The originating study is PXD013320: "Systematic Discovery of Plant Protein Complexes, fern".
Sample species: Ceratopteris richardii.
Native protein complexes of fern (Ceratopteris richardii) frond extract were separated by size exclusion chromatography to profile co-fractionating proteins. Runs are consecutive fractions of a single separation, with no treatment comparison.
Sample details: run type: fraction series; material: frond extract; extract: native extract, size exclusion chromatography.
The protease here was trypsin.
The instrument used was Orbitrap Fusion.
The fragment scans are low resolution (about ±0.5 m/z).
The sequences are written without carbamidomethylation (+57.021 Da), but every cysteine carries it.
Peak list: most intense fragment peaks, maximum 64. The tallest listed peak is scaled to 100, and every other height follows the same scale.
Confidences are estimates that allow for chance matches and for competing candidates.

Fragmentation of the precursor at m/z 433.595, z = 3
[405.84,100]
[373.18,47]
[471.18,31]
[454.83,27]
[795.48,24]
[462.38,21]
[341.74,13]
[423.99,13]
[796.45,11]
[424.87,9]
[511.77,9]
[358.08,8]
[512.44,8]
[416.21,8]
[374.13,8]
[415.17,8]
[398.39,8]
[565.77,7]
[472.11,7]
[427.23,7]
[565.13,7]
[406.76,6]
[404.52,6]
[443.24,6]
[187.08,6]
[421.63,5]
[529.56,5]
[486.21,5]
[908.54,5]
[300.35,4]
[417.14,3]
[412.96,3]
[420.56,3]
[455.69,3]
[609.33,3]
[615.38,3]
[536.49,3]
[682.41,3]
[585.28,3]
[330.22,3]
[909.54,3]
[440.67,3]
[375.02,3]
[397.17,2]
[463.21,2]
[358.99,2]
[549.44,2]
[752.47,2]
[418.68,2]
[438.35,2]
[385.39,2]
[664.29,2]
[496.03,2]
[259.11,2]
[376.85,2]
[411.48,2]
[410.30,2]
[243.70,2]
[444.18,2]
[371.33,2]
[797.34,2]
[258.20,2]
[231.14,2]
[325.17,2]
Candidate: EFVIKPVIPEK
Reliability: very high
Modified residues: none
Chemical formula: C63H103N13O16
Explained intensity: 61%
Bonds covered: 6 of 10
Neutral mass: 1297.763 Da
Stretches of unproven order: E1-F2, P6-V7, P9-K11
What each peak is:
341.74: y6^2 or y9^3
358.08: b3-H2O or b6^2
373.18: y3
374.13: y3 13C
405.84: y7^2
454.83: b8-H2O^2
462.38: y8^2
471.18: b4-H2O
472.11: b4-H2O 13C
486.21: y4
511.77: y9^2
682.41: y6
795.48: b7-H2O
796.45: b7-H2O 13C